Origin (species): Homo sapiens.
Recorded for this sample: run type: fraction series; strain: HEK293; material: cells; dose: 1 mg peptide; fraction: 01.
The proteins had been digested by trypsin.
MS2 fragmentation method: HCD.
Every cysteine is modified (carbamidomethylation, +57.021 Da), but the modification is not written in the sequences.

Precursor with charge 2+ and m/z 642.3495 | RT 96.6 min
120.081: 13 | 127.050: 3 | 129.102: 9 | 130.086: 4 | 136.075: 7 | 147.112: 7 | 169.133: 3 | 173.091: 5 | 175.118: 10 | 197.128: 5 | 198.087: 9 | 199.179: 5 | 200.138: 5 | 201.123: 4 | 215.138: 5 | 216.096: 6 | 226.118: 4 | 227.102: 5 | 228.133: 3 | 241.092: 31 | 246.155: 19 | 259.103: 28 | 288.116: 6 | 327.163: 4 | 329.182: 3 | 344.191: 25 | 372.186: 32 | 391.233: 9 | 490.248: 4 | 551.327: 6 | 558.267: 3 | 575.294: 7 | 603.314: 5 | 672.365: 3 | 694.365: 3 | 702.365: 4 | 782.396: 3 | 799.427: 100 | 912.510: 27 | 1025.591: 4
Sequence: (carb)-TNIIPVIEDAR [0.70] / (carb)-TNIIPVLEDAR [0.30]
Mass alone cannot separate the I and L versions.
Measured neutral mass: 1282.684 Da
Annotation for the first candidate: y7 (799.427), b3 (372.186), b2-H2O (241.092), b2 (259.103), y8 (912.510), a3 (344.191), y2 (246.155), y1 (175.118), int(PV) (197.128), int(NI-CO) (200.138), y9 (1025.591), int(PV-CO) (169.133), int(NI) (228.133), y7-NH3 (782.396)